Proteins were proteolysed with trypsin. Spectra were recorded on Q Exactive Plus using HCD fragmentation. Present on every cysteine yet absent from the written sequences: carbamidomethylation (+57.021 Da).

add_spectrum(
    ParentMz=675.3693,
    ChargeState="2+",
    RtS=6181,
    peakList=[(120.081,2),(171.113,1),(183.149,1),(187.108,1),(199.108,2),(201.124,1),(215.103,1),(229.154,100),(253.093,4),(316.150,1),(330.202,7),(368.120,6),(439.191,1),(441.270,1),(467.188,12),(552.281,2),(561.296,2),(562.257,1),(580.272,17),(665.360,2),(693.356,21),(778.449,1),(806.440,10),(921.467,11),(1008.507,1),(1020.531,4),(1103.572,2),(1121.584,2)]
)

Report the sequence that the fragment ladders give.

The neutral mass is 1348.724 Da for the 2+ precursor at m/z 675.3693.

Reading the b ions from the N-terminus, with a proton (1.007) as the start:
b2 253.093: +252.086 = possibly D + H
b3 368.120: +115.027 = D
b4 467.188: +99.068 = V
b5 580.272: +113.084 = L/I
b6 693.356: +113.084 = L/I
b7 806.440: +113.084 = L/I
b8 921.467: +115.027 = D
b9 1020.531: +99.064 = V
b10 1121.584: +101.053 = T
Step from the last b ion to MH+ less water: 210.14 = possibly L/I + P

Sequence with mass gaps: (252.086 Da)DVLLLDVT(210.14 Da). L is written for L/I.

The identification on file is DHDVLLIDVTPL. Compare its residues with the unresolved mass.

DH weighs 252.086, for the gap of 252.086.
PL weighs 210.137, for the gap of 210.14.
Calculated mass 1348.724 Da; observed 1348.724 Da.

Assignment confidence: 0.99
Annotated peaks: internal TP-CO 171.113; internal DV-CO 187.108; internal TP 199.108; internal VT 201.124; internal DV 215.103; y2 229.154; b2 253.093; internal DVT 316.150; y3 330.202; b3 368.120; a4 439.191; internal DVLL 441.270; b4 467.188; a5 552.281; b10^2 561.296; b5-H2O 562.257; b5 580.272; a6 665.360; b6 693.356; a7 778.449; b7 806.440; b8 921.467; b9 1020.531; b10-H2O 1103.572; b10 1121.584